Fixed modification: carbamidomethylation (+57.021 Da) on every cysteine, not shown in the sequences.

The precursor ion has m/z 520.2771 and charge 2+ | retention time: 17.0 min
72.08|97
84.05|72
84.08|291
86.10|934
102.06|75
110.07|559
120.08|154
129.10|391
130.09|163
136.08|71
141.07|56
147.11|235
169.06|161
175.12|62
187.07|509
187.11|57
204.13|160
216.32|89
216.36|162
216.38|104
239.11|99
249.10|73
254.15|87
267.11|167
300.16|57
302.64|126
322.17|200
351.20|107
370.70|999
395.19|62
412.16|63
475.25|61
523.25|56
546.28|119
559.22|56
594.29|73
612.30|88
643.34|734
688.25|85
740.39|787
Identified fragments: y7++ at 370.70, Imm-L/I at 86.10, y7 at 740.39, y6 at 643.34, b2 at 187.07, y1-H2O at 129.10, Imm-K-NH3 at 84.08, y1 at 147.11, y6++ at 322.17, y1-NH3 at 130.09, b2-H2O at 169.06, y5 at 546.28, a1 at 102.06, internal PPAEQA at 594.29, Imm-E-H2O at 84.05, internal PPAE at 395.19, y4 at 475.25, b3 at 300.16, internal PPAEQ at 523.25
Assignment: EGLPPAEQAK
Probability correct: 99%
PTMs: none | Theoretical neutral mass: 1038.5346 Da | Mass error: +4.9 ppm | Matched intensity: 70% | Backbone bonds with an ion: 6 of 9 | Precursor neutral mass: 1038.540 Da

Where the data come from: The sample was obtained from Echinococcus multilocularis. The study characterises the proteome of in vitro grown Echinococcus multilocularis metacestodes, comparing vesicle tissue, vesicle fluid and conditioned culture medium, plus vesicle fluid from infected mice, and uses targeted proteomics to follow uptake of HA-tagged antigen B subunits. Sample conditions: material: metacestode vesicle tissue; method: nanoLC C18, Q Exactive, data-dependent label-free. Protein cleavage by trypsin. Peptide fragmentation: HCD.